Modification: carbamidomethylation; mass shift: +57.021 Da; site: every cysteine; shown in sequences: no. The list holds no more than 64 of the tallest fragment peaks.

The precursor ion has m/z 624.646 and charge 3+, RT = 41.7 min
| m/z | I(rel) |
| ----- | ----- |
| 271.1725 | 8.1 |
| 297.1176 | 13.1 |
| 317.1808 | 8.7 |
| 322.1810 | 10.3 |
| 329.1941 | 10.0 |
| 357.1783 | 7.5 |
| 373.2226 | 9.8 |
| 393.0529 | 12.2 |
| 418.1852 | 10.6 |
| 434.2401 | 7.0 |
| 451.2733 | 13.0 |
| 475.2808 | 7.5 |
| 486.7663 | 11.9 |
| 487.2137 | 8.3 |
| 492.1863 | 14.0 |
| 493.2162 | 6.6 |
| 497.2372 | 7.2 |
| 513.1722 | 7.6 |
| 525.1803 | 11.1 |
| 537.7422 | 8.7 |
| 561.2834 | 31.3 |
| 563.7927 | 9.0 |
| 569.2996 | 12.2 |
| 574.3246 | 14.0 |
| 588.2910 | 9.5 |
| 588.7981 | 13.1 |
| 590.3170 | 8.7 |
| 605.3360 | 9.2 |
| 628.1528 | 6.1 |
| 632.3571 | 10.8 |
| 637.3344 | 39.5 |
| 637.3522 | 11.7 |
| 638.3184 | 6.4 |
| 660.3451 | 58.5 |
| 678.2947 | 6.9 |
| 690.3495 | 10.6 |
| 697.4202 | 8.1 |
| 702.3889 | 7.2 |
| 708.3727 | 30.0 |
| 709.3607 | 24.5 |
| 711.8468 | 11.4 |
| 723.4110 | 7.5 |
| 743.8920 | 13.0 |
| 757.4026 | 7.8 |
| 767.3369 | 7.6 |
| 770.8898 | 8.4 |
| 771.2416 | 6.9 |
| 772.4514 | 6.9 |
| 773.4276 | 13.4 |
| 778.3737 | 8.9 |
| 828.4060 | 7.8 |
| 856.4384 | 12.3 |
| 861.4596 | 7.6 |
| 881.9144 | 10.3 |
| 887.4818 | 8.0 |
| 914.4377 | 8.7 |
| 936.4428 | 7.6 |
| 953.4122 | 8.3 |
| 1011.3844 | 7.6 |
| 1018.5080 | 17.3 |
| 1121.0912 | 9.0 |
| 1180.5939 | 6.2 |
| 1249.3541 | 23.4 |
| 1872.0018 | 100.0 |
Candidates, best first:
1. FREQVIEDFADAYLR: fairly high
Monoisotopic mass: 1870.9214 Da
Explained intensity: 28%
Cleavages seen: 6 of 14
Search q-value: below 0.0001
Annotated peaks: 660.35 b5, 637.33 y5, 561.28 b4, 708.37 y6, 773.43 b6, 451.27 y3, 711.85 y12-NH3 2+, 632.36 a5, 690.35 y6-H2O, 271.17 y2-NH3, 357.18 int. EQV, 434.24 y3-NH3

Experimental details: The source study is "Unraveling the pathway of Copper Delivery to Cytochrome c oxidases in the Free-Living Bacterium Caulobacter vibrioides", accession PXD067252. Sample organism: Caulobacter vibrioides NA1000. Experimental condition: strain: NA1000; material: whole cells. For digestion, trypsin was used. Spectrometer: timsTOF Pro.